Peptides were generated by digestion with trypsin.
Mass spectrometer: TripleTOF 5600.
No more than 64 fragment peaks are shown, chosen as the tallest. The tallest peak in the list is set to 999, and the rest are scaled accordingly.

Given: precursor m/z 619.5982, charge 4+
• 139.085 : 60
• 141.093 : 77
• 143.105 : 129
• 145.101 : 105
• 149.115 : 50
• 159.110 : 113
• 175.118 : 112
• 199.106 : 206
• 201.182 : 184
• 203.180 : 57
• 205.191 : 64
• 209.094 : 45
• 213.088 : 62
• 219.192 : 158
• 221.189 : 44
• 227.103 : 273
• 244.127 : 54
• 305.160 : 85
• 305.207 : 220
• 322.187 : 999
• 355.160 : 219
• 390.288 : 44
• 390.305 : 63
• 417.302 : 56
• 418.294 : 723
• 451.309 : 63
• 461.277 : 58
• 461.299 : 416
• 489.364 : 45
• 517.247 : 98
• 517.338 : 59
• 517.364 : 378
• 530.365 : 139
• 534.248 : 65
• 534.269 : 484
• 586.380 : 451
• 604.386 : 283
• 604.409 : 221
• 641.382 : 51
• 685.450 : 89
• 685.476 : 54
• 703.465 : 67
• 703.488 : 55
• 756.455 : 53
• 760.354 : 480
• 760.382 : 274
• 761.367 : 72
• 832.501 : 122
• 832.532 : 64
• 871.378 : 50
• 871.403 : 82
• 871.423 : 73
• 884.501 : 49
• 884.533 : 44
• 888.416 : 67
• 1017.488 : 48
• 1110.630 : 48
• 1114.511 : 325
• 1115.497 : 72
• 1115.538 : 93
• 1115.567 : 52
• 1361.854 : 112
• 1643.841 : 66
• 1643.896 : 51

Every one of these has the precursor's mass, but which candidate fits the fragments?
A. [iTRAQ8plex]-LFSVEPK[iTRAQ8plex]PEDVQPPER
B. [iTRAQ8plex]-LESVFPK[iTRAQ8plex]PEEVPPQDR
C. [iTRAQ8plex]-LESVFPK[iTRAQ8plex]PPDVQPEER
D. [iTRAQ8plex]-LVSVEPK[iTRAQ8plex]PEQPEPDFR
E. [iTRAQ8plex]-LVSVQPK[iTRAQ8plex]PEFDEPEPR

Option D: [iTRAQ8plex]-LVSVEPK[iTRAQ8plex]PEQPEPDFR. The b and y ions that match come to 2 for A, 2 for B, 2 for C, 13 for D and 6 for E.

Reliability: firm, 99%
Peak annotations:
y_1: 175.118
internal EP-CO: 199.106
internal PD: 213.088
internal EP: 227.103
y_2-NH3: 305.160
y_2: 322.187
internal PEQ: 355.160
a_1: 390.305
b_1: 418.294
a_2: 489.364
y_4-NH3: 517.247
b_2: 517.364
y_4: 534.269
b_3-H2O: 586.380
b_3: 604.386
b_4-H2O: 685.450
b_4: 703.465
internal EPK[iTRAQ8plex]P: 756.455
y_6: 760.354
b_5: 832.501
y_7-NH3: 871.403
y_7: 888.416
y_9: 1114.511
b_7: 1361.854
y_11: 1643.896